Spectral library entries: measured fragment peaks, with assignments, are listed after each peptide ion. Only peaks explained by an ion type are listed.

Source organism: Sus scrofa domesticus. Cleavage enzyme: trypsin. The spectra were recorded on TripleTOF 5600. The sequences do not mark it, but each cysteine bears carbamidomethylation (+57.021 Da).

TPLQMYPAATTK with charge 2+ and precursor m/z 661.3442
129.101 (Intensität 59.6) [y1-H2O]
136.075 (Intensität 18.0) [immonium Y]
147.113 (Intensität 9.0) [y1]
171.112 (Intensität 21.0) [a2]
199.105 (Intensität 21.0) [b2]
248.163 (Intensität 15.0) [y2]
312.192 (Intensität 24.0) [b3]
339.204 (Intensität 32.7) [PLQ internal]
420.247 (Intensität 18.0) [y4]
440.258 (Intensität 50.7) [b4]
571.292 (Intensität 30.0) [b5]
588.331 (Intensität 84.8) [y6]
610.816 (Intensität 35.1) [y11²⁺]
734.356 (Intensität 24.2) [b6]
751.401 (Intensität 71.7) [y7]
882.434 (Intensität 89.2) [y8]
973.481 (Intensität 15.0) [b9]
992.485 (Intensität 12.0) [y9-H2O]
993.483 (Intensität 42.0) [y9-NH3]
1010.500 (Intensität 100.0) [y9]
1123.579 (Intensität 73.7) [y10]
Match confidence: secure, 99%

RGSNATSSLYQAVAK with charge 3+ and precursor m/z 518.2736
129.103 (Intensität 4.0) [y1-H2O]
130.084 (Intensität 4.0) [y1-NH3]
136.074 (Intensität 10.4) [immonium Y]
158.092 (Intensität 2.7) [NA-CO internal]
186.085 (Intensität 4.0) [NA internal]
218.149 (Intensität 10.6) [y2]
285.146 (Intensität 5.3) [b6-H2O²⁺]
294.149 (Intensität 9.3) [b6²⁺]
317.215 (Intensität 10.4) [y3]
328.661 (Intensität 8.0) [b7-H2O²⁺]
372.174 (Intensität 11.7) [b8-H2O²⁺]
388.252 (Intensität 17.0) [y4]
415.202 (Intensität 41.5) [b4]
428.722 (Intensität 9.1) [b9-H2O²⁺]
458.246 (Intensität 24.4) [a5]
486.241 (Intensität 64.6) [b5]
499.285 (Intensität 9.3) [y5-NH3]
512.270 (Intensität 18.2) [prec-H2O³⁺]
516.309 (Intensität 22.9) [y5]
569.275 (Intensität 14.4) [b6-H2O]
587.287 (Intensität 39.4) [b6]
646.326 (Intensität 8.0) [a7]
656.319 (Intensität 12.3) [b7-H2O]
674.318 (Intensität 12.0) [b7]
679.376 (Intensität 100.0) [y6]
743.343 (Intensität 31.1) [b8-H2O]
761.350 (Intensität 40.0) [b8]
792.458 (Intensität 43.0) [y7]
846.433 (Intensität 4.3) [a9]
874.436 (Intensität 21.1) [b9]
879.495 (Intensität 33.6) [y8]
966.523 (Intensität 38.7) [y9]
1037.490 (Intensität 11.9) [b10]
1236.588 (Intensität 2.7) [b12]
Match confidence: secure, 99%

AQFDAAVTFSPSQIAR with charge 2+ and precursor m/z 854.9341
604.268 (Intensität 17.8) [b6]
671.381 (Intensität 23.6) [y6]
703.345 (Intensität 12.5) [b7]
758.419 (Intensität 27.3) [y7]
905.490 (Intensität 63.0) [y8]
1006.529 (Intensität 100.0) [y9]
1087.595 (Intensität 9.0) [y10-H2O]
1105.600 (Intensität 32.8) [y10]
1176.653 (Intensität 33.1) [y11]
1247.653 (Intensität 14.3) [y12]
1362.692 (Intensität 12.7) [y13]
Match confidence: secure, 99%